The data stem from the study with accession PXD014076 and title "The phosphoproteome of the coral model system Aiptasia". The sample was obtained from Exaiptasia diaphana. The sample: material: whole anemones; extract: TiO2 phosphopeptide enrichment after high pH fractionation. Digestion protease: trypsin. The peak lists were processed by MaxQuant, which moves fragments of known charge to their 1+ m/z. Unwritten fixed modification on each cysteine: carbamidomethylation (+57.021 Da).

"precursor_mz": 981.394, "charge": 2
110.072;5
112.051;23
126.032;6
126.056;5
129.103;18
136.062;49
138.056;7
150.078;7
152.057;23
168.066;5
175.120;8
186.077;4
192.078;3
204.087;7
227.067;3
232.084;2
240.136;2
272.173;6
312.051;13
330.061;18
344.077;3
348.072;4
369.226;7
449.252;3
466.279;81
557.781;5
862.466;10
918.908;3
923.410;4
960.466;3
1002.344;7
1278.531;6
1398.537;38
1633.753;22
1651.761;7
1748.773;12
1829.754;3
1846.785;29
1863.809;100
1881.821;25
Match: DDNFEEHDGRNS(ph)PPPR (prob. 99%)
Modifications: phosphorylation on S12 | Elemental formula: C77H113N26O33P | Calculated mass: 1960.7701 Da | Share of listed intensity explained: 35% | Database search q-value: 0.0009 | From protein: Ribose-phosphate pyrophosphokinase N-terminal domain-containing protein (A0A913YIG1) | Location: 205-220 | Species: Exaiptasia diaphana | Observed mass: 1960.773 Da | Order not shown by the fragments: D1-D8, G9-S12
What each peak is:
110.072 H immonium
175.120 y1
272.173 y2
369.226 y3
449.252 y4-NH3
466.279 y4
557.781 y10-H3PO4++
862.466 y8-H3PO4
1002.344 b8
1398.537 b12-H3PO4
1633.753 y14-H3PO4
1748.773 y15-H3PO4